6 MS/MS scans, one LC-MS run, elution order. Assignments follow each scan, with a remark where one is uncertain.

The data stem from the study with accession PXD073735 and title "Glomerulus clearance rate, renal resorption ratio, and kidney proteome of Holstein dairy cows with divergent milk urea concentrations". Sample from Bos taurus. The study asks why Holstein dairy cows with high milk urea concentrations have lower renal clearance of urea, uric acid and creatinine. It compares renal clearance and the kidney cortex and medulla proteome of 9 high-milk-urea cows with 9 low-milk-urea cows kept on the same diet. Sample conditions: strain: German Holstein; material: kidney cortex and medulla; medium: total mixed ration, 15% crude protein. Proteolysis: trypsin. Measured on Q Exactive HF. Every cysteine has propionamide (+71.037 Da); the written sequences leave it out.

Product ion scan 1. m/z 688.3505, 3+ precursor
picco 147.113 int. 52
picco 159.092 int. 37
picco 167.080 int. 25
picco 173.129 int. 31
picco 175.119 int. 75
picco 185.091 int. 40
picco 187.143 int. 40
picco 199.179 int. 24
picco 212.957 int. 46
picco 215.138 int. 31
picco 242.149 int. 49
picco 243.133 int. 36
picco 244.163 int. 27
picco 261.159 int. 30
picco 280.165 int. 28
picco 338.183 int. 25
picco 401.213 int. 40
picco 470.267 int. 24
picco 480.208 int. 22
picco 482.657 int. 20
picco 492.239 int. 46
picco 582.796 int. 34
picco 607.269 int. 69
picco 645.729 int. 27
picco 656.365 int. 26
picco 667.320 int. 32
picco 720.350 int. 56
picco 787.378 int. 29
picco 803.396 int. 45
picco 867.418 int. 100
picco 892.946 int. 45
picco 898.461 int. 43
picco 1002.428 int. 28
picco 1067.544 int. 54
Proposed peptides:
1. NQKVVEEAPSIFLDSETR selected as M+1 (confidence 0.90)
Fragment assignments: 175.12 -> y1; 470.27 -> b4; 492.24 -> y4; 582.80 -> y10++; 607.27 -> y5; 720.35 -> y6; 867.42 -> y7; 898.46 -> b8; 1067.54 -> y9

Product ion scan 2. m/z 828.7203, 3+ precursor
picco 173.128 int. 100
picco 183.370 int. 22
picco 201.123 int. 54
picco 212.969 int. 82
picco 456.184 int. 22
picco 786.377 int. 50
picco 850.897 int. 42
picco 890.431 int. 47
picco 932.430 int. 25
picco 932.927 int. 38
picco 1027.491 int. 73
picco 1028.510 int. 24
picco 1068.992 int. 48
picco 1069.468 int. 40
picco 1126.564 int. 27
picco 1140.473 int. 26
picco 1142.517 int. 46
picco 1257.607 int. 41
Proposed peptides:
1. SLFGDTYESQVMVHGQGSSEGLR (confidence 0.90)
Fragment assignments: 173.13 -> a2; 201.12 -> b2; 786.38 -> y15++; 850.90 -> y16++; 890.43 -> y9; 932.43 -> y17++; 932.93 -> y17++ isotope; 1027.49 -> y10; 1068.99 -> y20++; 1126.56 -> y11; 1142.52 -> y21++; 1257.61 -> y12

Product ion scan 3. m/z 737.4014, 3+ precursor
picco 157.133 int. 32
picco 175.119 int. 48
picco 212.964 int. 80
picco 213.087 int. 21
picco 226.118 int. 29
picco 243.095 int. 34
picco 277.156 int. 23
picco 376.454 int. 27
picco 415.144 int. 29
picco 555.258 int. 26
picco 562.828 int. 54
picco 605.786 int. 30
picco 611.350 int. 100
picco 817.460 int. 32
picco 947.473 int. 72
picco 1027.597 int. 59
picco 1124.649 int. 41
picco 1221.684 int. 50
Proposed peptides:
1. ALSM(ox)TLVQEPPPLSTVVHFK (confidence 0.35)
Fragment assignments: 157.13 -> a2; 277.16 -> y2-NH3; 562.83 -> y10++; 611.35 -> y11++; 817.46 -> y7; 1027.60 -> y9; 1124.65 -> y10

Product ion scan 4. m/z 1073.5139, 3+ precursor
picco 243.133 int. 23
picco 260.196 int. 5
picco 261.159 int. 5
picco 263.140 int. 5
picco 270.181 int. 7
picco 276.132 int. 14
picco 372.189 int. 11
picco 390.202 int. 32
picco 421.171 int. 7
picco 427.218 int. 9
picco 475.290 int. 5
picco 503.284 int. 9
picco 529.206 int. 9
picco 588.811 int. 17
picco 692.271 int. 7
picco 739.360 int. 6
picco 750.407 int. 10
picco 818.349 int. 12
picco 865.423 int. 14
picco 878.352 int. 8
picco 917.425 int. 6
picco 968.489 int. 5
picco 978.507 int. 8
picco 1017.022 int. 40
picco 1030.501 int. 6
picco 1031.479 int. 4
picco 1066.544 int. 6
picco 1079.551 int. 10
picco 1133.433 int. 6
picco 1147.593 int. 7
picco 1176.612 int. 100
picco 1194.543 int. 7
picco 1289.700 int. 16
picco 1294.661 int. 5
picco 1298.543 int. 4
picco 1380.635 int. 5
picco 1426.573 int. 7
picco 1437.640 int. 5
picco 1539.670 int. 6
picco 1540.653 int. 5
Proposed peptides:
1. ELFLPECQYWGSEFQLPTLDFEDVLK selected as M+1 (confidence 0.65)
2. ELFLPECQYWGSEFQ(deam)LPTLDFEDVLK (confidence 0.35)
The 1 Da shift has two readings: isotope or deamidation.
Fragment assignments (best match): 243.13 -> b2; 260.20 -> y2; 261.16 -> int LF; 276.13 -> int FQ; 372.19 -> b3-H2O; 390.20 -> b3; 421.17 -> int GSEF; 427.22 -> int PTLD; 475.29 -> a4; 503.28 -> b4; 529.21 -> int PECQ; 588.81 -> y10++; 692.27 -> int PECQY; 750.41 -> y6; 865.42 -> y7; 878.35 -> int PECQYW; 978.51 -> y8; 1031.48 -> b8; 1079.55 -> y9; 1176.61 -> y10; 1194.54 -> b9; 1289.70 -> y11; 1380.64 -> b10; 1437.64 -> b11

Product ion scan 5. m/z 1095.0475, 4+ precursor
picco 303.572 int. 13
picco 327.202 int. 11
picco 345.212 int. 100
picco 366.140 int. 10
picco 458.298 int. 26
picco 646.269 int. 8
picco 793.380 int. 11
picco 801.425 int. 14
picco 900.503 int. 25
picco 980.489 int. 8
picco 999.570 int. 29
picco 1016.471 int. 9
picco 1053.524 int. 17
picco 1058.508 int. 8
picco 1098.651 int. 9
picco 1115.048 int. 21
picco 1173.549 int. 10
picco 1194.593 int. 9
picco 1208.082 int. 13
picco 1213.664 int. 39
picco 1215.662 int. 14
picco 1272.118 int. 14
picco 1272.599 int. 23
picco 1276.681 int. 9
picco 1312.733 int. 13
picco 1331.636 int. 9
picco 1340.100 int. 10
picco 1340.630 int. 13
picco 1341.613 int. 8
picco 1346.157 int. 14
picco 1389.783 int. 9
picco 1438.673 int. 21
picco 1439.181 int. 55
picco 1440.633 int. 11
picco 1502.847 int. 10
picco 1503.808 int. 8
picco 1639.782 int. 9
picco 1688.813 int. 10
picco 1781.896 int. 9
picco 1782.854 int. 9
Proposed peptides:
1. VVPHGQSFQDGYAGIFHFQLWQFGEWVDVVVDDLLPTK selected as M+3 (confidence 0.85)
Fragment assignments: 327.20 -> y3-H2O; 345.21 -> y3; 458.30 -> y4; 801.43 -> y7; 900.50 -> y8; 980.49 -> b9; 999.57 -> y9; 1058.51 -> b19++; 1098.65 -> y10; 1115.05 -> b20++; 1208.08 -> b21++; 1213.66 -> y11; 1272.12 -> b22++; 1312.73 -> y12; 1438.67 -> b25++; 1439.18 -> b25++ isotope; 1688.81 -> y29-H2O++

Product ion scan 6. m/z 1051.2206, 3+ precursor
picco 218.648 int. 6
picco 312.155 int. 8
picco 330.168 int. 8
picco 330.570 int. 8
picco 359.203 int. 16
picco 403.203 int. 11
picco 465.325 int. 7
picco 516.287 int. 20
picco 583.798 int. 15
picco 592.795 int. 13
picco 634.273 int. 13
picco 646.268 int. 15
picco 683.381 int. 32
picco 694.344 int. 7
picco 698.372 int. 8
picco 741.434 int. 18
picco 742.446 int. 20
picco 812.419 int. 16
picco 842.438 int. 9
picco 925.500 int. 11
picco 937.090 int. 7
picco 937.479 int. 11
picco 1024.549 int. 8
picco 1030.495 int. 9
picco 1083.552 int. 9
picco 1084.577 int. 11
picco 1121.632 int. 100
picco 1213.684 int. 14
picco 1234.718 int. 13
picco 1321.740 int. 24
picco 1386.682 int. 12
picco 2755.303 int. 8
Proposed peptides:
1. N(deam)GFHSLVIDVTMALDTLSLPVLEPLNPSR selected as M+2 (confidence 0.90)
Fragment assignments: 312.16 -> int LDT-H2O; 330.17 -> int LDT; 359.20 -> y3; 583.80 -> b11-H2O++; 592.80 -> b11++; 683.38 -> y6; 812.42 -> y7; 925.50 -> y8; 1083.55 -> b10; 1121.63 -> y10; 1234.72 -> y11; 1321.74 -> y12; 1386.68 -> b13